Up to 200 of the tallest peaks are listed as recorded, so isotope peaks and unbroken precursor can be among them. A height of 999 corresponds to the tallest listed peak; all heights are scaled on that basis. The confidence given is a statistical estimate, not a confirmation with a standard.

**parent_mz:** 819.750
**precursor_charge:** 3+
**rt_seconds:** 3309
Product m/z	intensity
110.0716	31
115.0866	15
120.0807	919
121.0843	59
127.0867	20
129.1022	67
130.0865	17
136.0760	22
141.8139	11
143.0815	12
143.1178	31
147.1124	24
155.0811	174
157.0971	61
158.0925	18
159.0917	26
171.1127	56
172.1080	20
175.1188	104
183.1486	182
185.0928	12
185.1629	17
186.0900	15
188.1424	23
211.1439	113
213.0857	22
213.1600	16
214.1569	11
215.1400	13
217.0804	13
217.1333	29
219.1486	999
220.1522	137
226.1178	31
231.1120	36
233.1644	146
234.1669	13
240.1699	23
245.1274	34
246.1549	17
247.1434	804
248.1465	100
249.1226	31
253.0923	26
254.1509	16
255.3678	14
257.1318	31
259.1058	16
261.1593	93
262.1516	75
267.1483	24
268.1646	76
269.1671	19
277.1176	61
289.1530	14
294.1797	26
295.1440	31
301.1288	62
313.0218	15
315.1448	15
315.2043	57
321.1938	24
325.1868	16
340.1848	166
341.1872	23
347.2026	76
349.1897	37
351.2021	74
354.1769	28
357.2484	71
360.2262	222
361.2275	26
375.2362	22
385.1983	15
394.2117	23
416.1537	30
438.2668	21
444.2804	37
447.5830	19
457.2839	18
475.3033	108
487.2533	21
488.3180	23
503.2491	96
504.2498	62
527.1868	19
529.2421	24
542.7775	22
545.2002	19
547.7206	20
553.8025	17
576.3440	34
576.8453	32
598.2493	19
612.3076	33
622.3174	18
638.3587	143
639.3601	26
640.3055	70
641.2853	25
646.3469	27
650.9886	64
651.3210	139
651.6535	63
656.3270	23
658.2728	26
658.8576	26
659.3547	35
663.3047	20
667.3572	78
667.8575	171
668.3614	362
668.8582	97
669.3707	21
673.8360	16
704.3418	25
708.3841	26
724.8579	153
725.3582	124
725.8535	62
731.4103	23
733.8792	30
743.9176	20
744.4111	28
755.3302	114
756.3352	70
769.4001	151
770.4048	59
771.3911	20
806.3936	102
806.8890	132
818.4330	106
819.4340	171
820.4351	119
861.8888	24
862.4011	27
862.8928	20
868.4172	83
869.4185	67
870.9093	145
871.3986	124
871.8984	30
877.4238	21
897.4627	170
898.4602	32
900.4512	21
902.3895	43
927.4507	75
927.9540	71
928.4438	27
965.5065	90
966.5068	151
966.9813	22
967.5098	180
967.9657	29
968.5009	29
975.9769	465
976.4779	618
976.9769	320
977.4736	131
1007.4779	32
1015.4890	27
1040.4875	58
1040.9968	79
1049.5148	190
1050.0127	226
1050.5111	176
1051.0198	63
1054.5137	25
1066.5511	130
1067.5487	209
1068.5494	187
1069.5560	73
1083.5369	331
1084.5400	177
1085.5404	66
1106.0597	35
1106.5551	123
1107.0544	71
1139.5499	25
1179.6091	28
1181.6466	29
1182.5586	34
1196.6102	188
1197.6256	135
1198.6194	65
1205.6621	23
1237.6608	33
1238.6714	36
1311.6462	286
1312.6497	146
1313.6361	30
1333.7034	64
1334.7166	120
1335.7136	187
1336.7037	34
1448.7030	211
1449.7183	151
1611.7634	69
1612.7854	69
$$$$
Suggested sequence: FVIFPIEYHDIWQMYKKAE
Est. probability: 90%
PTMs: none
Formula: C120H169N25O29S
Calculated mass: 2456.2239 Da
Intensity explained: 58%
Bond coverage: 13 of 18
Source protein: Ribonucleoside-diphosphate reductase subunit M2 (RRM2, P31350)
Position in protein: 80-98
Precursor neutral mass: 2456.228 Da
Ions assigned:
110.0716	imm(H)
120.0807	imm(F)
121.0843	imm(F) isotope
136.0760	imm(Y)
159.0917	imm(W)
183.1486	PI-CO internal
211.1439	PI internal
213.1600	VI internal
217.1333	FP-CO internal
219.1486	a2
220.1522	a2 isotope
233.1644	IF-CO internal
234.1669	IF-CO internal isotope
245.1274	FP internal
247.1434	b2
248.1465	b2 isotope
253.0923	HD internal
261.1593	IF internal
301.1288	YH internal
315.1448	WQ internal
360.2262	b3
361.2275	b3 isotope
385.1983	y6 2+
457.2839	y4-H2O
503.2491	PIEY internal
504.2498	PIEY internal isotope
529.2421	YHDI internal
545.2002	EYHD internal
622.3174	b10-H2O 2+
638.3587	y5
639.3601	y5 isotope
656.3270	y10 2+
724.8579	y11 2+
725.3582	y11 2+ isotope
725.8535	y11 2+ 2nd isotope
769.4001	y6
770.4048	y6 isotope
806.3936	y12 2+
806.8890	y12 2+ isotope
861.8888	y13-H2O 2+
862.4011	y13-NH3 2+
870.9093	y13 2+
897.4627	y7
898.4602	y7 isotope
927.4507	y14 2+
927.9540	y14 2+ isotope
966.9813	y15-H2O 2+
975.9769	y15 2+
976.4779	y15 2+ isotope
976.9769	y15 2+ 2nd isotope
977.4736	y15 2+ 3rd isotope
1040.4875	y16-H2O 2+
1040.9968	y16-H2O 2+ isotope
1049.5148	y16 2+
1050.0127	y16 2+ isotope
1050.5111	y16 2+ 2nd isotope
1051.0198	y16 2+ 3rd isotope
1083.5369	y8
1084.5400	y8 isotope
1085.5404	y8 2nd isotope
1106.0597	y17 2+
1179.6091	y9-NH3
1196.6102	y9
1311.6462	y10
1312.6497	y10 isotope
1448.7030	y11
1449.7183	y11 isotope
1611.7634	y12

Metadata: The sample originates from Homo sapiens. The peptide ions were fragmented by HCD.